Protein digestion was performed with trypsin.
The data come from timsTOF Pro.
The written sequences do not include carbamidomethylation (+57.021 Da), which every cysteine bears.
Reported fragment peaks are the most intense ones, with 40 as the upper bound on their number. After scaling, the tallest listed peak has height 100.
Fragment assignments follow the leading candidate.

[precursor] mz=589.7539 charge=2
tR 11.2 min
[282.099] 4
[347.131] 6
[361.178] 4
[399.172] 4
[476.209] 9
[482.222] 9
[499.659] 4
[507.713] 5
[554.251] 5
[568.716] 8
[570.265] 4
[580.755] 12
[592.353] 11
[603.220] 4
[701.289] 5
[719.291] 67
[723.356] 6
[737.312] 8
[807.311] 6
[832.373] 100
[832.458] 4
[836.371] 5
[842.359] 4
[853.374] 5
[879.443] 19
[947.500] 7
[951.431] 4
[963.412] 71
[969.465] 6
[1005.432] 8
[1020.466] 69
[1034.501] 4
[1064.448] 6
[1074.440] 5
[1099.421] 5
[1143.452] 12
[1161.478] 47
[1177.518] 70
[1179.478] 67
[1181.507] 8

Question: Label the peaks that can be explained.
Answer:
mz,ion
832.373,y7
963.412,y8
719.291,y6
580.755,prec-H2O^2+
482.222,y8^2+
476.209,y4
347.131,b3
1064.448,y9
701.289,y6-H2O
361.178,y3

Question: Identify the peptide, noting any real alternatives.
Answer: NTMLENDEGR [near certain, 99%]